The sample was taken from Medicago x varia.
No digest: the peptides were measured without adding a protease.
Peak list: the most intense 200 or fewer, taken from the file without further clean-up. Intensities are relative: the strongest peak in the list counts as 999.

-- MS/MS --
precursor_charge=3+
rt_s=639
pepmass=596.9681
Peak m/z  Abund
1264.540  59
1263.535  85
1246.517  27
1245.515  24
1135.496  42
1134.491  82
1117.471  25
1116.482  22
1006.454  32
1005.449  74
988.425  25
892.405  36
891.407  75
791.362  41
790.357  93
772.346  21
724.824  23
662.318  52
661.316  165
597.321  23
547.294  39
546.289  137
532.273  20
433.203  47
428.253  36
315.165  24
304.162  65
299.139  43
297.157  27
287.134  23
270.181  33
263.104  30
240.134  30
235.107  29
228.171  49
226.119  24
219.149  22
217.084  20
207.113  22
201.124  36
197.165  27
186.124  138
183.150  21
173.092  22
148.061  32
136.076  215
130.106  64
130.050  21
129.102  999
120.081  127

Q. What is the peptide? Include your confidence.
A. VKIGKEENTEDIERE - 0.99

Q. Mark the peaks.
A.
130.05  y1-H2O
148.06  y1
228.17  b2
287.13  y2-NH3
297.16  int GKE-H2O
304.16  y2
315.17  int GKE
428.25  int IGKE
433.20  y3
546.29  y4
547.29  y4 M+1
661.32  y5
662.32  y5 M+1
724.82  y12^2
772.35  y6-H2O
790.36  y6
791.36  y6 M+1
891.41  y7
892.41  y7 M+1
988.43  y8-NH3
1005.45  y8
1006.45  y8 M+1
1116.48  y9-H2O
1117.47  y9-NH3
1134.49  y9
1135.50  y9 M+1
1245.52  y10-H2O
1246.52  y10-NH3
1263.54  y10
1264.54  y10 M+1

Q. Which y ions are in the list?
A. y1, y2, y3, y4, y5, y6, y7, y8, y9, y10 and y12.

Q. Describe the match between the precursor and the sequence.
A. Against the calculated m/z of 596.9707, the error is -4.3 ppm.

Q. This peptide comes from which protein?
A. glutamate synthase (ferredoxin) (11415038, Q2HW53, Medicago truncatula), residues 228 to 242.